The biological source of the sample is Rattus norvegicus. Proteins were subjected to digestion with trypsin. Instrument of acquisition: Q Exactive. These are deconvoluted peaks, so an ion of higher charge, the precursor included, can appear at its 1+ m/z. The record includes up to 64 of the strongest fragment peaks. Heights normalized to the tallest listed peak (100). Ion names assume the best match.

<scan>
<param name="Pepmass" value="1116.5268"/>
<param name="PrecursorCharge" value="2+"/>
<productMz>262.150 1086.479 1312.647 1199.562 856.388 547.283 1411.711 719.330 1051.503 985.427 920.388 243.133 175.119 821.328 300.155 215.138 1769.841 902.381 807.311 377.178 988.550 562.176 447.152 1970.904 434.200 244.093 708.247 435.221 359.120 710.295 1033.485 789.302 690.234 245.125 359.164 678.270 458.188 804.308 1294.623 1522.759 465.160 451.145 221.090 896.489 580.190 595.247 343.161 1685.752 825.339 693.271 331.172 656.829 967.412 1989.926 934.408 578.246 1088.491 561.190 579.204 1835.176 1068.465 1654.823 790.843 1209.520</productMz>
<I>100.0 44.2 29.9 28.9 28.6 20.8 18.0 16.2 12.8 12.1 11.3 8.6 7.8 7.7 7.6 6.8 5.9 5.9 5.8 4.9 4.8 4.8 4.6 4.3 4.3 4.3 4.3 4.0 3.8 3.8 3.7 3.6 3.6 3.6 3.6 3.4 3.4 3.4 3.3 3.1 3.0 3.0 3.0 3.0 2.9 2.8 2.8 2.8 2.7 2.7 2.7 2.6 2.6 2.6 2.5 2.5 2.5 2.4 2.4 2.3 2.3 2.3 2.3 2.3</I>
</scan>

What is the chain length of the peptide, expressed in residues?
Number of residues: 20.

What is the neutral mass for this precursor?
Applying (m/z − 1.00728) × 2 yields 2231.039 Da.

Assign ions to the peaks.
175.12 y1 | 215.14 a2 | 221.09 GY internal | 243.13 b2 | 244.09 DQ internal | 245.13 y2-NH3 | 262.15 y2 | 300.16 b3 | 343.16 DQV internal | 359.12 DDQ internal | 359.16 y3-H2O | 377.18 y3 | 434.20 y4 | 451.15 GYDD internal | 458.19 DDQV internal | 465.16 EGYD internal | 547.28 y5 | 578.25 b5 | 656.83 y12²⁺ | 693.27 b6 | 719.33 y7 | 804.31 b7-NH3 | 821.33 b7 | 856.39 y8 | 902.38 b8-H2O | 920.39 b8 | 967.41 y9-H2O | 985.43 y9 | 1033.49 b9 | 1068.47 y10-H2O | 1086.48 y10 | 1199.56 y11 | 1294.62 y12-H2O | 1312.65 y12 | 1411.71 y13 | 1522.76 y14-NH3 | 1685.75 b15 | 1769.84 y16 | 1970.90 b18 | 1989.93 y18

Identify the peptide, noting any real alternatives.
IEGYDDQVLITEHGDLGN(+0.98)SR (99%)

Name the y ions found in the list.
y1, y2, y3, y4, y5, y7, y8, y9, y10, y11, y12, y13, y16 and y18.